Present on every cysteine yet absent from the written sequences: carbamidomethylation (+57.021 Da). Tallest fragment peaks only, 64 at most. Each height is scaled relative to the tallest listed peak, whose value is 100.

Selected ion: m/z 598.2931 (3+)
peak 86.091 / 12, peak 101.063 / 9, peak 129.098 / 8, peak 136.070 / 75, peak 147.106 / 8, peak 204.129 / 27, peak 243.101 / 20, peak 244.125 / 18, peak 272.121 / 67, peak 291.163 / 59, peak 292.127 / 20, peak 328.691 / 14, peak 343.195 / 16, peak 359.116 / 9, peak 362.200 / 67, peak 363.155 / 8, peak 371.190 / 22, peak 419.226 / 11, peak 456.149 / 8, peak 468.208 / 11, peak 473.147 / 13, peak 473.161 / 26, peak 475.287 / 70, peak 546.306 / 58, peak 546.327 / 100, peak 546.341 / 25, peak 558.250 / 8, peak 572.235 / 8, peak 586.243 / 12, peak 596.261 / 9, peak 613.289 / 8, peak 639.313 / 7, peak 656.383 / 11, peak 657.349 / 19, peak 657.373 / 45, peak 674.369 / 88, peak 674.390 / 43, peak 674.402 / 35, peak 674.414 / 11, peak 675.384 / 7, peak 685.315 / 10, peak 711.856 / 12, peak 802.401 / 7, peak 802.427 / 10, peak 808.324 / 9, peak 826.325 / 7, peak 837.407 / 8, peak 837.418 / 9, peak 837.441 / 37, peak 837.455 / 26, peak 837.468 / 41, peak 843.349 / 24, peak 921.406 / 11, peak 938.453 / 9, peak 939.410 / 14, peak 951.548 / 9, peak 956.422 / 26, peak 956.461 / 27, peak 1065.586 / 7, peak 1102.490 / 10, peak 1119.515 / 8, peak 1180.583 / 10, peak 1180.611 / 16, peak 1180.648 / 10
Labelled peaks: 291.163 = y3 +SGK, 362.200 = y4 +A, 475.287 = y5 +L, 546.327 = y6 +A, 674.390 = y7 +Q, 837.441 = y8 +Y, 419.226 = y8 2+, 1180.583 = y11 +DDL, 711.856 = y13 2+ +NQ, 272.121 = b3 +GDV, 371.190 = b4 +V, 613.289 = b6 +NQ, 843.349 = b8 +DD, 956.422 = b9 +L, 1119.515 = b10 +Y, 656.383 = y7-H2O, 657.349 = y7-NH3, 328.691 = y7-H2O 2+, 802.401 = y15-NH3 2+, 468.208 = b5-NH3, 596.261 = b6-NH3, 826.325 = b8-NH3, 939.410 = b9-NH3, 1102.490 = b10-NH3, 244.125 = a3, 343.195 = a4, 292.127 = int. YQ, 473.161 = int. NQDD
Ranked matches:
#1 GDVVNQDDLYQALASGK	high
Mods: none; Measured neutral mass: 1791.857 Da

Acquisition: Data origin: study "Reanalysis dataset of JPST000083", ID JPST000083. Biological source: Homo sapiens. iPSC protein digest analysed without prefractionation on a two-meter monolithic silica C18 capillary column coupled to a TripleTOF 5600; data searched with ProteinPilot, X!Tandem and Comet against UniProt/Swiss-Prot human. Experimental condition: strain: 414C2 induced pluripotent stem cell line; material: cells. Protease: trypsin. MS/MS acquired on TripleTOF 5600.